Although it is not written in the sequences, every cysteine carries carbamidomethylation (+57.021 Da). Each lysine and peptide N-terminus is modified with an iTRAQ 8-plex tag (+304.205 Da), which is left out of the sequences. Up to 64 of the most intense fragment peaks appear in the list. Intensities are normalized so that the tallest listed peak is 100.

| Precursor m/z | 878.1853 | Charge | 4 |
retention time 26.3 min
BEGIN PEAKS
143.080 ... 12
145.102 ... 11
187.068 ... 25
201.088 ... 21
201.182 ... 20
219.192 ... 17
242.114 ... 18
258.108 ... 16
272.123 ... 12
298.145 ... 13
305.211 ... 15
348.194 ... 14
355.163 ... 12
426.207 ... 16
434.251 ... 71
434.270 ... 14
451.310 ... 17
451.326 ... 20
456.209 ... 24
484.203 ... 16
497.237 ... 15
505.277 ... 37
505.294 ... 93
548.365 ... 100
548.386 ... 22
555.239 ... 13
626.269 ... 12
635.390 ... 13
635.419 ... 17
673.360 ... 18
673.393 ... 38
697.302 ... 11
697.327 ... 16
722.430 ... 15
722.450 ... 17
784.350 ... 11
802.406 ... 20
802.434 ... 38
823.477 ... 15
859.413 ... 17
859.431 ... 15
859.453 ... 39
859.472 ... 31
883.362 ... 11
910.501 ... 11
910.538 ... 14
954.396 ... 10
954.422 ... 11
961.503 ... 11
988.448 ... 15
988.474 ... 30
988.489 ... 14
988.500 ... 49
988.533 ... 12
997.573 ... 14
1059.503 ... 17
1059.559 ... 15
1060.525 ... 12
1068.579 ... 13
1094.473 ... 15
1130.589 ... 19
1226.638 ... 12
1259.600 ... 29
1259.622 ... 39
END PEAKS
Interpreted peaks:
mz,ion
451.326,y1 +K
548.365,y2 +P
722.430,y4 +SS
823.477,y5 +T
910.501,y6 +S
1068.579,y8 +AS
1226.638,y10 +SA
434.251,b1 +E
505.294,b2 +A
673.393,b4 +PA
802.434,b5 +E
859.453,b6 +G
988.489,b7 +E
1259.600,b10 +AAE
242.114,PGS internal
258.108,AEG internal
272.123,EAA internal
456.209,PSAAE internal
484.203,PAEGE internal
555.239,PAEGEA internal
305.211,tag ion
Proposed peptide: EAPAEGEAAEPGSPSAAEGEAASAASSTSSPK
Reliability: probable, 90%
Formula: C131[13C]14H233N39[15N]2O59 | Theoretical neutral mass: 3508.6903 Da | Intensity explained: 45% | Bond coverage: 14 of 31 | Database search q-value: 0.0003 | Protein match: Myristoylated alanine-rich C-kinase substrate (MARCKS, A0ABI7XDR7) | Position in protein: 124-155 | Taxon: Felis catus | Measured neutral mass: 3508.712 Da

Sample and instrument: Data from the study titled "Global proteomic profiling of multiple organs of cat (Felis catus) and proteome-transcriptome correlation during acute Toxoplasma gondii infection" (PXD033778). Source organism: Felis catus. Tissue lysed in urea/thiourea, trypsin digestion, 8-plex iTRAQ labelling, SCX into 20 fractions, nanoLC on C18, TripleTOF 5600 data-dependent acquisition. Conditions of this sample: time: 7 days post-infection. Protein digestion was performed with trypsin. MS used: TripleTOF 5600.